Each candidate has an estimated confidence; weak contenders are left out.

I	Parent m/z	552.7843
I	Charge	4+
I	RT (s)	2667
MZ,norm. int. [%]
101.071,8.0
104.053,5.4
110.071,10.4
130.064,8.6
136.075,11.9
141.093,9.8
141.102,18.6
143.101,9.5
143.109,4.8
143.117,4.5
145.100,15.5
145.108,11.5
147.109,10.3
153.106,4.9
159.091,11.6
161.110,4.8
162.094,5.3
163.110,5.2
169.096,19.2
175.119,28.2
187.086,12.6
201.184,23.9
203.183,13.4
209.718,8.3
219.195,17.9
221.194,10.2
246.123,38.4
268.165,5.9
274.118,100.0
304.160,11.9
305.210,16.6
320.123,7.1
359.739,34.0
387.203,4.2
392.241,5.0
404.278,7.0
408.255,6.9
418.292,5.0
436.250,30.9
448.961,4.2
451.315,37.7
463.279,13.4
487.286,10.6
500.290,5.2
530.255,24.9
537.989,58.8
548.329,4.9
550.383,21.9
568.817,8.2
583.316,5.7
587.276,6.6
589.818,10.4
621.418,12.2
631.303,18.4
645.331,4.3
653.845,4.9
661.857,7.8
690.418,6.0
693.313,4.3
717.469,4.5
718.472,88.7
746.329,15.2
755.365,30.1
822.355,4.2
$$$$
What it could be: {"(+304.21)-MFGDFQK(+304.21)DTPEER": "99%"}
Mods: an iTRAQ 8-plex tag on the N-terminus and an iTRAQ 8-plex tag on K7; Chemical formula: C83[13C]14H150N24[15N]2O30S; Error: -2.8 ppm; Matched intensity: 23%; Backbone bonds with an ion: 10 of 12; Precursor neutral mass: 2207.108 Da; Order taken from the database: G3-D4, P10-E11
Annotated peaks: 175.119: y1 +R, 304.160: y2 +E, 530.255: y4 +PE, 631.303: y5 +T, 746.329: y6 +D, 589.818: y7++ +K(+304.21), 653.845: y8++ +Q, 436.250: b1 +(+304.21)-M, 583.316: b2 +F, 755.365: b4 +GD, 645.331: y8-NH3++, 408.255: a1, 320.123: FGD internal, 101.071: immonium Q, 104.053: immonium M, 305.210: cleaved tag

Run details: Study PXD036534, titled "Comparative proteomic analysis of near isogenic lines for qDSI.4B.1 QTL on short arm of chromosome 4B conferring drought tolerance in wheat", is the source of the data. Source organism: Triticum aestivum. Sample details: strain: near-isogenic line pair qDSI.4B.1-8; material: flag leaf; time: 7 days after anthesis; fraction: 8. Proteins were cut into peptides with trypsin. The instrument in this experiment was Q Exactive HF.